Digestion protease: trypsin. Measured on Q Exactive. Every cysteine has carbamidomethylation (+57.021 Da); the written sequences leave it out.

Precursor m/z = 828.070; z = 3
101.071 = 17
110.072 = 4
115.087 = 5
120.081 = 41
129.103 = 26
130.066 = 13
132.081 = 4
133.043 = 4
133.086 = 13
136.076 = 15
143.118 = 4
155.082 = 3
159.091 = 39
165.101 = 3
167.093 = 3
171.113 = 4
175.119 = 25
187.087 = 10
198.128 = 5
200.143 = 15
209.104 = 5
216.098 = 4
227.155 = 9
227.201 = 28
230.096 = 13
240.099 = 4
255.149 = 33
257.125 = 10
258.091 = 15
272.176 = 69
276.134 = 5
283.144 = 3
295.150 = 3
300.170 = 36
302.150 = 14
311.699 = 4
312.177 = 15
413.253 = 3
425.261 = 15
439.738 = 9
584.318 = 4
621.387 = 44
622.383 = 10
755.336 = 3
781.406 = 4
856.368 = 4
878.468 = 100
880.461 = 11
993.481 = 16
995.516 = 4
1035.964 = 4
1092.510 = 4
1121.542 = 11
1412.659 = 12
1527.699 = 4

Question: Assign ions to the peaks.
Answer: 175.119 y1 +R, 312.177 y2 +H, 425.261 y3 +L, 621.387 y5 +PV, 781.406 y6 +C, 878.468 y7 +P, 439.738 y7²⁺, 993.481 y8 +D, 1121.542 y9 +Q, 1412.659 y12 +GSF, 1527.699 y13 +D, 300.170 b2 +WL, 413.253 b3 +L, 295.150 y2-NH3, 755.336 y13-H2O²⁺, 272.176 a2, 216.098 int SQ, 230.096 int PC-CO, 257.125 int QQ, 258.091 int PC, 276.134 int FQ, 101.071 Imm-Q, 110.072 Imm-H, 120.081 Imm-F, 133.043 Imm-C(cam), 159.091 Imm-W

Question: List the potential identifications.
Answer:
#1 WLLSQQQADGSFQDPCPVLHR (very high)

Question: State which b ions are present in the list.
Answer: b2 and b3.

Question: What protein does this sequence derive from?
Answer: C4a anaphylatoxin (LOC481722, A0A8P0PB17), residues 1260 to 1280 (shared; other genes: 1).

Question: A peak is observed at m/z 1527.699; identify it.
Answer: The ion y13 accounts for m/z 1527.699: the last 13 residues (DGSFQDPCPVLHR), charge 1+.

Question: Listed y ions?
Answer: y1, y2, y3, y5, y6, y7, y8, y9, y12 and y13.